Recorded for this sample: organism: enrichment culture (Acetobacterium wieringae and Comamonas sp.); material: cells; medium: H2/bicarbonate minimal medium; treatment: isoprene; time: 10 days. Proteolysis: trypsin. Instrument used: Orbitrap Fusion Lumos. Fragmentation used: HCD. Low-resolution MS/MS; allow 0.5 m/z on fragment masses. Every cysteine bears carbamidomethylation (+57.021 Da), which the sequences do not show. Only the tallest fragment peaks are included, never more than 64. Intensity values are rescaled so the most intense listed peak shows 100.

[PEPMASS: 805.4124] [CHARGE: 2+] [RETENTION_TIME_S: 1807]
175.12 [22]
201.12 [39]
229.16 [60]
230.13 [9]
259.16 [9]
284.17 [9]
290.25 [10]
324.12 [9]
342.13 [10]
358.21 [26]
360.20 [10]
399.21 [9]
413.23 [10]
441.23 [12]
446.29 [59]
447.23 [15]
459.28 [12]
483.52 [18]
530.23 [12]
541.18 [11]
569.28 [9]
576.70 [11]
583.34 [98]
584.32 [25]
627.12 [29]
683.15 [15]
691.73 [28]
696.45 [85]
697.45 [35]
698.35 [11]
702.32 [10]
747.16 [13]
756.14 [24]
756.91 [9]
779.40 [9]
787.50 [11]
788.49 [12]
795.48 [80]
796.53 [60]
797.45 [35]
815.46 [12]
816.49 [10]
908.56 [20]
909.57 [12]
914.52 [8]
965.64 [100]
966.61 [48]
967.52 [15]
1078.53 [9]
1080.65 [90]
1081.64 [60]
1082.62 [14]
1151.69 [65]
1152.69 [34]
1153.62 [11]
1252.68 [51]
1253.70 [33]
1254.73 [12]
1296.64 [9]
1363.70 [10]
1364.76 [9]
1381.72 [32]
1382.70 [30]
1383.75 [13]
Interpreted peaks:
y1 +R 175.12
y2 +D 290.25
y4 +GV 446.29
y5 +H 583.34
y6 +I 696.45
y7 +V 795.48
y8 +L 908.56
y9 +G 965.64
y9++ 483.52
y10 +D 1080.65
y11 +A 1151.69
y12 +T 1252.68
y12++ 627.12
y13 +E 1381.72
y14++ +E 756.14
b2 +VE 229.16
b3 +E 358.21
b4 +T 459.28
b5 +A 530.23
b7 +DG 702.32
b8 +L 815.46
b9 +V 914.52
y13-H2O 1363.70
b4-H2O 441.23
a2 201.12
y4 isotope 447.23
y5 isotope 584.32
y6 isotope 697.45
y8 isotope 909.57
y9 isotope 966.61
y10 isotope 1081.64
y11 isotope 1152.69
y12 isotope 1253.70
y13 isotope 1382.70
Ranked matches:
  VEETADGLVIHGVDR, 0.99
Molecular formula: C68H112N20O25; Calculated monoisotopic mass: 1608.8107 Da; Precursor error: -0.3 ppm; Share of listed intensity explained: 76%; Precursor neutral mass: 1608.810 Da